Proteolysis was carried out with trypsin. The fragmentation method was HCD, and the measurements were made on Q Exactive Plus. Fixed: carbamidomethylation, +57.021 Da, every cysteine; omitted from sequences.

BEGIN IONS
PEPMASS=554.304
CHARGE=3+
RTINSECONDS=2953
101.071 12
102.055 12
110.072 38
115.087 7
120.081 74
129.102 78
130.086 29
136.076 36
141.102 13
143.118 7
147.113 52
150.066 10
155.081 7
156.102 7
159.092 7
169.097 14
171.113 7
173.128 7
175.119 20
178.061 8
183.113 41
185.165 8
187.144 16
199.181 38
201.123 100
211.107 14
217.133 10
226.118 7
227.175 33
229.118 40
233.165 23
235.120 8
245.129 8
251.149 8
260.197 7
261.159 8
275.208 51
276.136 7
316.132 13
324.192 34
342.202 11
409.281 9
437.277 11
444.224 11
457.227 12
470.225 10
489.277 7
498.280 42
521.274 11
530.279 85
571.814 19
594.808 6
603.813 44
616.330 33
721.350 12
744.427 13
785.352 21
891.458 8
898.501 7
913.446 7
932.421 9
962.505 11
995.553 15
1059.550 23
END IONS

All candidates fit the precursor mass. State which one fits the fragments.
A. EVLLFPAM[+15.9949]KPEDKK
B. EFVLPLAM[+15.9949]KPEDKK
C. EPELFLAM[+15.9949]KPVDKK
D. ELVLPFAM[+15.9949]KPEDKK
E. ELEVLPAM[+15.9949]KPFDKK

Option A.

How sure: firm
What each peak is:
| m/z | ion |
|---|---|
| 102.055 | a1+ |
| 120.081 | Imm-F |
| 129.102 | y1-H2O+ |
| 130.086 | y1-NH3+ |
| 141.102 | int. PA-CO |
| 147.113 | y1+ |
| 169.097 | int. PA |
| 199.181 | int. LL-CO |
| 201.123 | a2+ |
| 211.107 | b2-H2O+ |
| 217.133 | int. FP-CO |
| 227.175 | int. LL |
| 229.118 | b2+ |
| 233.165 | int. LF-CO |
| 245.129 | int. FP |
| 261.159 | int. LF |
| 275.208 | y2+ |
| 276.136 | int. M[+15.9949]K |
| 316.132 | int. PAM[+15.9949] |
| 324.192 | b3-H2O+ |
| 342.202 | b3+ |
| 437.277 | b4-H2O+ |
| 470.225 | int. KPED |
| 498.280 | y9-CH4SO++ |
| 521.274 | y9-H2O++ |
| 530.279 | y9++ |
| 571.814 | b10++ |
| 594.808 | y10-H2O++ |
| 603.813 | y10++ |
| 616.330 | y5+ |
| 744.427 | y6+ |
| 891.458 | y7+ |
| 898.501 | y8-CH4SO+ |
| 962.505 | y8+ |
| 995.553 | y9-CH4SO+ |
| 1059.550 | y9+ |